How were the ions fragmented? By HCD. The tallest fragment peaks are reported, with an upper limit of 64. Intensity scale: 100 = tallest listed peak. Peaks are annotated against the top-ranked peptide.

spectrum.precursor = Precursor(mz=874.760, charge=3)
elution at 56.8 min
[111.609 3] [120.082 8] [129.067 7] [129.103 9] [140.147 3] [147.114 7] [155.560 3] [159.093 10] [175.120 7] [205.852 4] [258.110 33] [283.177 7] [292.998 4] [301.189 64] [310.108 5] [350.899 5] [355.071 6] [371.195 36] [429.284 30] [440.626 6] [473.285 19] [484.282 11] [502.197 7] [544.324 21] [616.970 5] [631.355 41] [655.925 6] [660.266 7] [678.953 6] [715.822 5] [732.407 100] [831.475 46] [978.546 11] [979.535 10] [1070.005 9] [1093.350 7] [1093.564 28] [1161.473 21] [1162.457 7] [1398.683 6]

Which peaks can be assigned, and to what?
y1 at 175.120, y4 at 473.285, y5 at 544.324, y6 at 631.355, y7 at 732.407, y8 at 831.475, y9 at 978.546, y10 at 1093.564, y19++ at 1070.005, b2 at 129.067, b3 at 258.110, b4 at 371.195, b5 at 484.282, internal PSAMD at 502.197, Imm-F at 120.082, Imm-W at 159.093

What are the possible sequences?
GAELIWDKDDPSAMDFVTSAANLR, 0.99